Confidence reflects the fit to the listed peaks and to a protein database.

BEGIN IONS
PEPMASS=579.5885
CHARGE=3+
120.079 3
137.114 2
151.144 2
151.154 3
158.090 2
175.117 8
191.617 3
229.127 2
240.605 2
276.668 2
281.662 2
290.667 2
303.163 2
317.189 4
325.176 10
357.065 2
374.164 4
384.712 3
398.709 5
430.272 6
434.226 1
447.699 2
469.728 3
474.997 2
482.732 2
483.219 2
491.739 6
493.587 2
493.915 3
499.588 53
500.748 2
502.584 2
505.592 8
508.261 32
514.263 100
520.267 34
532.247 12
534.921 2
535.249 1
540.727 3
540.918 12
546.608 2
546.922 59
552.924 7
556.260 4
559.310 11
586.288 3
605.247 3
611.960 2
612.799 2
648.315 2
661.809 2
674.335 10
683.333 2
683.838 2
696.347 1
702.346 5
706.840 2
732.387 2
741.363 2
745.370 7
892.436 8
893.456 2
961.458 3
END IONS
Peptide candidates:
1. RS(+79.97)RPTS(+79.97)FADELAAR (90%)
2. RSRPT(+79.97)S(+79.97)FADELAAR (5%)
Modifications: phosphorylation on S2 and phosphorylation on S6 | Molecular formula: C66H111N23O28P2 | Calculated mass: 1735.7444 Da | Error: -0.4 ppm | Matched intensity: 29% | Neutral mass: 1735.744 Da | Residues whose order the peaks leave open: R1-R3, P4-S6
Ion assignments (best match): 546.922 [parent-H3PO4^3+], 559.310 [y5], 674.335 [y6], 175.117 [y1], 892.436 [y8], 745.370 [y7], 430.272 [y4], 374.164 [b6-H3PO4^2+], 317.189 [y3], 605.247 [b10-H3PO4^2+], 120.079 [immonium F], 961.458 [y9-H3PO4], 540.727 [b9-H3PO4^2+], 191.617 [b3-H3PO4^2+], 483.219 [b8-H3PO4^2+], 290.667 [b5-H3PO4^2+], 158.090 [y1-NH3], 240.605 [b3^2+], 229.127 [y2-NH3], 447.699 [b7-H3PO4^2+]

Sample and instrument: The sample under study is from Homo sapiens. The experiment used Orbitrap Fusion as its mass spectrometer.